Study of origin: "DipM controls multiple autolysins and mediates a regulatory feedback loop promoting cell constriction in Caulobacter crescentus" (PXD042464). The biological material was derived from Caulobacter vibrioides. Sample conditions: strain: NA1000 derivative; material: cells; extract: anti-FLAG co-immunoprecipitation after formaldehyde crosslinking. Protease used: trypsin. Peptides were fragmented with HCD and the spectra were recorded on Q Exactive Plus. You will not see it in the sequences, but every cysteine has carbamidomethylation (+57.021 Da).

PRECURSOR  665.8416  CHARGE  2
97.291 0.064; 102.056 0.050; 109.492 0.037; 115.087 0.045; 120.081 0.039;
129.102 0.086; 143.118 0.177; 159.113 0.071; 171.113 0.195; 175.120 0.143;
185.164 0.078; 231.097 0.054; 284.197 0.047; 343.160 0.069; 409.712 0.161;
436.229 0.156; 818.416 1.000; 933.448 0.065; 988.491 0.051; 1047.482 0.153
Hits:
#1 GLINDPGLDGGFR: 99%
Mods: none | Elemental formula: C58H91N17O19 | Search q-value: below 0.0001 | Observed mass: 1329.669 Da | Residues the ladder does not order: G1-L2, P6-D9, G10-F12
Fragment assignments: imm(F) = 120.081 | a2 = 143.118 | b2 = 171.113 | y1 = 175.120 | b3 = 284.197 | int(IND) = 343.160 | y8^2 = 409.712 | y4 = 436.229 | y8 = 818.416 | y9 = 933.448 | y10 = 1047.482